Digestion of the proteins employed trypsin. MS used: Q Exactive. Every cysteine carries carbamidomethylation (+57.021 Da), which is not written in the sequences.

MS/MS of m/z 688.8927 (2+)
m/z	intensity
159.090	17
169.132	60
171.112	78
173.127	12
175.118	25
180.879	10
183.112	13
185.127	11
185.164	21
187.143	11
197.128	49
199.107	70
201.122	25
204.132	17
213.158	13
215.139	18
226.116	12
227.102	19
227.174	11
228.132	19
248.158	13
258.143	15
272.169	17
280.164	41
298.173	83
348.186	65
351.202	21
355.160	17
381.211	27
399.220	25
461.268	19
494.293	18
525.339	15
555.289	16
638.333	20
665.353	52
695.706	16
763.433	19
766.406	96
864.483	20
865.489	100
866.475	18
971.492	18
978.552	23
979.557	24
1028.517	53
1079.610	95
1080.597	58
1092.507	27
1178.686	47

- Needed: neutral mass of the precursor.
  Mass (neutral) 1375.771 Da, computed as (m/z − 1.00728) × 2.

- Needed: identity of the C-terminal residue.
  Lysine [K].

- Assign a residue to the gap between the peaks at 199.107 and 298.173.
  The residue matching the gap of 99.066 is valine (V), residue mass 99.068.

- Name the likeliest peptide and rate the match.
  * TPVTIVTGFLGSGK 0.99

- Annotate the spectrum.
  169.13 -> int. PV-CO, 171.11 -> a2, 173.13 -> int. VT-CO, 183.11 -> int. VT-H2O, 185.16 -> int. IV-CO, 187.14 -> int. TI-CO, 197.13 -> int. PV, 199.11 -> b2, 201.12 -> int. VT, 204.13 -> y2, 213.16 -> int. IV, 215.14 -> int. TI, 258.14 -> int. VTG, 280.16 -> b3-H2O, 298.17 -> b3, 348.19 -> y4, 381.21 -> b4-H2O, 399.22 -> b4, 461.27 -> y5, 494.29 -> b5-H2O, 665.35 -> y7, 766.41 -> y8, 865.49 -> y9, 978.55 -> y10, 979.56 -> y10 isotope, 1079.61 -> y11, 1178.69 -> y12

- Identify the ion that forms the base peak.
  The identity of the m/z 865.489 peak is y9: the last 9 residues (VTGFLGSGK), charge 1+.

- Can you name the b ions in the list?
  b2, b3 and b4.

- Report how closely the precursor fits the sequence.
  Referenced to the computed m/z of 688.8928, the error is -0.2 ppm.